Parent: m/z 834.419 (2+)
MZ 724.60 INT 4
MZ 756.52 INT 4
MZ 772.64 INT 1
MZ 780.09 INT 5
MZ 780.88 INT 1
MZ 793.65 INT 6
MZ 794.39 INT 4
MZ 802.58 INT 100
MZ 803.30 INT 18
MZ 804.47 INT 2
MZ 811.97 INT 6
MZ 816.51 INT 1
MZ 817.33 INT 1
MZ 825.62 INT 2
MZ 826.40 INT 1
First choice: (+229.16)-QEM(+15.99)ASASSSQR(+28.03)GR
Match confidence: very weak, 30%
Neutral mass: 1666.823 Da
Labelled peaks: 825.62 = precursor-H2O²⁺

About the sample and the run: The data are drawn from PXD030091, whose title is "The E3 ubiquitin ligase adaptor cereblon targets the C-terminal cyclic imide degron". Organisms in this study: Homo sapiens and Bos taurus. Experimental condition: strain: MM.1S; material: cultured cells; extract: tryptic peptides, high-pH reversed-phase fraction; fraction: 8. Proteins were cut into peptides with trypsin. Fragmentation: CID; instrument: Orbitrap Fusion Lumos. Fragment masses are of low resolution, good to about 0.5 m/z.